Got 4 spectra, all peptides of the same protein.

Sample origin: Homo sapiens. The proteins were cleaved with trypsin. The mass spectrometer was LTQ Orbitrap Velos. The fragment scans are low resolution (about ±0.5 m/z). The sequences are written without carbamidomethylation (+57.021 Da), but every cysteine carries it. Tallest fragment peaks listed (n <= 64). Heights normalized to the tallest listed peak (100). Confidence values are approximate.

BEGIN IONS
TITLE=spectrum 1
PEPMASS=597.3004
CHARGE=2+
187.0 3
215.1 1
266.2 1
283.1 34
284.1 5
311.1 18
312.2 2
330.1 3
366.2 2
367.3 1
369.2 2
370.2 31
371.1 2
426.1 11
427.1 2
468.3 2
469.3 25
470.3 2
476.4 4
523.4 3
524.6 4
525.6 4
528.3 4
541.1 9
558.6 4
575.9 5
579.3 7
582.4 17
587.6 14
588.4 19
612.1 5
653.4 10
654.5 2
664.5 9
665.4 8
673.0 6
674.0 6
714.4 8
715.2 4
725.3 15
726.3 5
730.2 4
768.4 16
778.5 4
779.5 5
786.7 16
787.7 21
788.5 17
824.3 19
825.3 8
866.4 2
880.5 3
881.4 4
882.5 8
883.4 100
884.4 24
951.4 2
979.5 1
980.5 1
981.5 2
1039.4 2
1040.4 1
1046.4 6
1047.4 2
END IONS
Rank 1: FYDDAIVSQK[+8.0142]
Confidence in the match: 0.99
What each peak is: 883.4 is y8, 283.1 is a2 or y2, 370.2 is y3, 469.3 is y4, 884.4 is y8 isotope, 588.4 is precursor-18^2, 824.3 is b7, 311.1 is b2, 582.4 is y5, 768.4 is y7, 725.3 is b6, 426.1 is b3, 653.4 is y6, 541.1 is b4, 825.3 is b7 isotope, 1046.4 is y9, 726.3 is b6 isotope, 612.1 is b5, 866.4 is y8-17, 371.1 is y3 isotope, 470.3 is y4 isotope, 1039.4 is b9, 1047.4 is y9 isotope, 654.5 is y6 isotope, 427.1 is b3 isotope, 1040.4 is b9 isotope

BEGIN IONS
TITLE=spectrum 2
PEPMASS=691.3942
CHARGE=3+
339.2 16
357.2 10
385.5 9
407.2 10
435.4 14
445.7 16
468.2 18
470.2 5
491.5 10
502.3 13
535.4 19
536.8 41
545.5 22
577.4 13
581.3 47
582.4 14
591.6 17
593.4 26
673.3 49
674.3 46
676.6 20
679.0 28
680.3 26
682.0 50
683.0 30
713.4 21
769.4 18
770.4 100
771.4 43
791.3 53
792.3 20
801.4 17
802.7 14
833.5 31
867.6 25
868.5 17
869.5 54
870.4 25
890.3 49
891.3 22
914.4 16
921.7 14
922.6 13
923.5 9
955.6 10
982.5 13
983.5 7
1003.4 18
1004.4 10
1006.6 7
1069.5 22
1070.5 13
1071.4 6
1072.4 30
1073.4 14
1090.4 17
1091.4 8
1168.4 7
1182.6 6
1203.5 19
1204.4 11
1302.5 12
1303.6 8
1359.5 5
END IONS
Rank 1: R[+6.0201]DEPTGEVLSLVGK[+4.0251]LEGTR[+6.0201]
Confidence in the match: 0.99
What each peak is: 770.4 is y7, 869.5 is y8, 791.3 is b7, 890.3 is b8, 581.3 is y5, 771.4 is y7 isotope, 536.8 is b10-18^2, 833.5 is y16^2, 680.3 is b13^2, 867.6 is b16^2, 870.4 is y8 isotope, 1069.5 is y10, 891.3 is b8 isotope, 713.4 is y6, 792.3 is b7 isotope, 535.4 is y10^2, 1203.5 is b11, 1003.4 is b9, 468.2 is y4, 1090.4 is b10, 445.7 is b8^2, 339.2 is y3, 435.4 is y8^2, 582.4 is y5 isotope, 502.3 is b9^2, 1070.5 is y10 isotope, 982.5 is y9, 1302.5 is b12, 1204.4 is b11 isotope, 357.2 is y6^2 or y10^3, 1004.4 is b9 isotope, 955.6 is y18^2, 407.2 is b3, 1091.4 is b10 isotope, 1303.6 is b12 isotope, 983.5 is y9 isotope, 1182.6 is y11, 1359.5 is b13

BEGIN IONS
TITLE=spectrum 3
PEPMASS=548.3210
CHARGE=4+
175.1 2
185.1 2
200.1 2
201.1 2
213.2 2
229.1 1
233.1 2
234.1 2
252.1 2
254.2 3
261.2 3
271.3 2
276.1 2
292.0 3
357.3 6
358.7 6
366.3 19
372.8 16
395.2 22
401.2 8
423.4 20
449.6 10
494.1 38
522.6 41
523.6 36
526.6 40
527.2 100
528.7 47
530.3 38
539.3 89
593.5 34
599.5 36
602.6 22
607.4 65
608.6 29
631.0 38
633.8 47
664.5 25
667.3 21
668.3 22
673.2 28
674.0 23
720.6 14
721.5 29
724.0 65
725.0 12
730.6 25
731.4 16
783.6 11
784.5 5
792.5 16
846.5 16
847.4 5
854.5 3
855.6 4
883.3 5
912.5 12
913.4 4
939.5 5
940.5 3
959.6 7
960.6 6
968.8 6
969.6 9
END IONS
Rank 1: R[+10.0083]LDLVHTAALMLDK[+8.0142]NNLVK[+8.0142]
Confidence in the match: 0.99
What each peak is: 607.4 is b5, 724.0 is y13^2, 528.7 is y14^3, 494.1 is b9^2, 599.5 is y16^3, 721.5 is b13-18^2, 608.6 is b5 isotope, 673.2 is b12^2, 730.6 is b13^2, 602.6 is y10^2, 395.2 is b3, 423.4 is b7^2, 366.3 is y6^2, 792.5 is y14^2, 372.8 is b6^2, 846.5 is y7, 912.5 is b16^2, 783.6 is y14-18^2, 959.6 is y8, 847.4 is y7 isotope, 855.6 is b15^2, 254.2 is y2, 252.1 is a2

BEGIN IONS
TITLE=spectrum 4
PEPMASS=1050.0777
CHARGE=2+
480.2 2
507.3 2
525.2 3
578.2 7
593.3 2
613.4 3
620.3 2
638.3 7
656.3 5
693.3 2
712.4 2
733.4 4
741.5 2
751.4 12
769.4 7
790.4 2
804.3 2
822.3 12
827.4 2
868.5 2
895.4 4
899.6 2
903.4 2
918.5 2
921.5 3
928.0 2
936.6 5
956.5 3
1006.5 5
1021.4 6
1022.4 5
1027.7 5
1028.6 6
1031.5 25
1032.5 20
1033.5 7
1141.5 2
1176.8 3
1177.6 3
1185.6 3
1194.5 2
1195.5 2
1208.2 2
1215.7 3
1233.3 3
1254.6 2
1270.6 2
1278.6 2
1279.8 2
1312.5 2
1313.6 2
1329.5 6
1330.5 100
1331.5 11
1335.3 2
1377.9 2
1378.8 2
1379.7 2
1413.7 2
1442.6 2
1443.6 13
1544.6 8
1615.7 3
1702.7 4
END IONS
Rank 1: LIGLSATLPNYEDVATFLR[+6.0201]
Confidence in the match: 0.99
What each peak is: 1330.5 is y11, 1443.6 is y12, 751.4 is b8-18, 1331.5 is y11 isotope, 1544.6 is y13, 638.3 is b7-18, 769.4 is b8, 656.3 is b7, 1702.7 is y15, 613.4 is y5, 956.5 is y8, 1615.7 is y14, 525.2 is y4-17, 1312.5 is y11-18, 827.4 is y7, 712.4 is y6

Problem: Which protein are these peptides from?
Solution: U5 small nuclear ribonucleoprotein 200 kDa helicase (SNRNP200, O75643).